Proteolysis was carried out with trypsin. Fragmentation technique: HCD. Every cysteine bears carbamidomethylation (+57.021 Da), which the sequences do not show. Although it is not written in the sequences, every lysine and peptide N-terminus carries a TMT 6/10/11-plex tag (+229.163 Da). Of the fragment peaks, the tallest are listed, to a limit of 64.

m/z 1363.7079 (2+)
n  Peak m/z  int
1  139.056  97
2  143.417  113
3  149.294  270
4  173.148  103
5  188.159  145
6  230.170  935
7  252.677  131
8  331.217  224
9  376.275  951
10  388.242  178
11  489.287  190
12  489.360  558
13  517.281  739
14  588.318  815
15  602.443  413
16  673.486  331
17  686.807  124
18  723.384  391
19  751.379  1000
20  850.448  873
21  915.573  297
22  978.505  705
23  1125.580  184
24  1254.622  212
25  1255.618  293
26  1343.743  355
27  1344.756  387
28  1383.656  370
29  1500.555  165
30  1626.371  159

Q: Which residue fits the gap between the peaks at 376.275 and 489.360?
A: Delta = 113.085; match: leucine or isoleucine (L/I) (residue mass 113.084).

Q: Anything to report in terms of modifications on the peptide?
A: No.

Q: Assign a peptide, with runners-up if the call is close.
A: TGEAYVQFEEPEMANQALLK, probability 99%

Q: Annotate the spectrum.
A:
  376.275 y1
  489.360 y2
  602.443 y3
  673.486 y4
  915.573 y6
  1343.743 y10
  331.217 b1
  388.242 b2
  517.281 b3
  588.318 b4
  751.379 b5
  850.448 b6
  978.505 b7
  1125.580 b8
  1254.622 b9
  1383.656 b10
  489.287 a3
  723.384 a5
  230.170 whole tag
  1255.618 b9 M+1
  1344.756 y10 M+1

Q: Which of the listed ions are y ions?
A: y1, y2, y3, y4, y6 and y10.

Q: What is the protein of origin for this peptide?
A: G-rich sequence factor 1 (GRSF1, Q12849, Homo sapiens), residues 290 to 309 (other genes whose proteins hold it: 1).

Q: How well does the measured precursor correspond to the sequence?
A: From the calculated m/z, 1363.7092, an error of -1.0 ppm follows.

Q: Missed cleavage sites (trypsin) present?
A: None were missed.